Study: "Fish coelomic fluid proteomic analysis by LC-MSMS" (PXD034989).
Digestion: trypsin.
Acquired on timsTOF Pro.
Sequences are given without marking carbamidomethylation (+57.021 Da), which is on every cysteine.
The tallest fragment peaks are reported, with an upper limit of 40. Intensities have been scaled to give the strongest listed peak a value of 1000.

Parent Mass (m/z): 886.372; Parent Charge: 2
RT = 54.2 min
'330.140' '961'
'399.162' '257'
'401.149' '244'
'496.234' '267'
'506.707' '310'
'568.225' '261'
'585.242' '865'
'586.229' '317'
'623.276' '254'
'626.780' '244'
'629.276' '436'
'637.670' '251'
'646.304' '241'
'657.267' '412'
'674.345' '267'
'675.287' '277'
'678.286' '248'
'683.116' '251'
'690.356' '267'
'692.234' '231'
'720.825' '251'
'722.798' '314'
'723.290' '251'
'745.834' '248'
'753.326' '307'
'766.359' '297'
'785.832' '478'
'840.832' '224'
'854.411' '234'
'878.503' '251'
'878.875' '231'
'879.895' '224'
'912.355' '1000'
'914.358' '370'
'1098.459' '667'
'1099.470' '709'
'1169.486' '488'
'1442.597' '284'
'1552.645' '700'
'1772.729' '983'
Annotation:
623.276 y5
912.355 y7
1098.459 y9
1169.486 y10
585.242 y10 2+
678.286 y11 2+
1442.597 y12
785.832 y13 2+
330.140 b3
1552.645 y13-H2O
399.162 b4-H2O
586.229 b5-NH3
657.267 b6-NH3
1099.470 y9 iso1
Ranked matches:
  SNQSWASVCEADFDR	0.99
PTMs: only the fixed ones | Molecular formula: C73H106N22O28S | Calculated mass: 1770.7268 Da | Share of listed intensity explained: 50% | Bond coverage: 7 of 14 | Order taken from the database: S1-N2, S7-V8, C9-E10, A11-R15